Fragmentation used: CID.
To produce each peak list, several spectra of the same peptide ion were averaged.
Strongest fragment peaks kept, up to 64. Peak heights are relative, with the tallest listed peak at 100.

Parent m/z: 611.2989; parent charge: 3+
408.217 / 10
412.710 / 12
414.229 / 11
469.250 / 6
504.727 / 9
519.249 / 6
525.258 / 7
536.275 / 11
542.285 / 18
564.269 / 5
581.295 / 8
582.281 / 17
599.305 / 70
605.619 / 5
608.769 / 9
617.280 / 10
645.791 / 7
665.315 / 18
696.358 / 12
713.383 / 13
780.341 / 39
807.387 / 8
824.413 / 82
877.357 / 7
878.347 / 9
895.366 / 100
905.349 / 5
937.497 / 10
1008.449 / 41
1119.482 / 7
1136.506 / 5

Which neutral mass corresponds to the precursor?
That works out to 1830.875 Da: (m/z − 1.00728) × 3.

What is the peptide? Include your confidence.
1. KGVEQGPQIDDEQFNK (prob. 99%)

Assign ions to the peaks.
y_7 at 895.37 | b_8 at 824.41 | b_6 at 599.31 | y_8 at 1008.45 | y_6 at 780.34 | b_5 at 542.29 | y_5 at 665.32 | b_6-NH3 at 582.28 | b_8++ at 412.71 | b_7 at 696.36 | b_4 at 414.23 | y_4 at 536.28 | b_9 at 937.50 | y_10++ at 617.28 | y_3 at 408.22 | y_10-NH3++ at 608.77 | y_8++ at 504.73 | y_7-NH3 at 878.35 | b_6-H2O at 581.30 | b_8-NH3 at 807.39 | y_9-NH3 at 1119.48 | b_5-NH3 at 525.26 | y_7-H2O at 877.36 | y_11++ at 645.79 | b_9++ at 469.25 | y_4-NH3 at 519.25 | y_9 at 1136.51 | precursor-NH3+++ at 605.62

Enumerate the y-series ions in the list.
y3, y4, y5, y6, y7, y8, y9, y10 and y11.

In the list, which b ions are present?
b4, b5, b6, b7, b8 and b9.

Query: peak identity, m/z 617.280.
The ion at m/z 617.280 is y_10++, corresponding to the last 10 residues (PQIDDEQFNK), charge 2+.

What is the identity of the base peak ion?
You are looking at y_7 at m/z 895.366, which corresponds to the last 7 residues (DDEQFNK), charge 1+.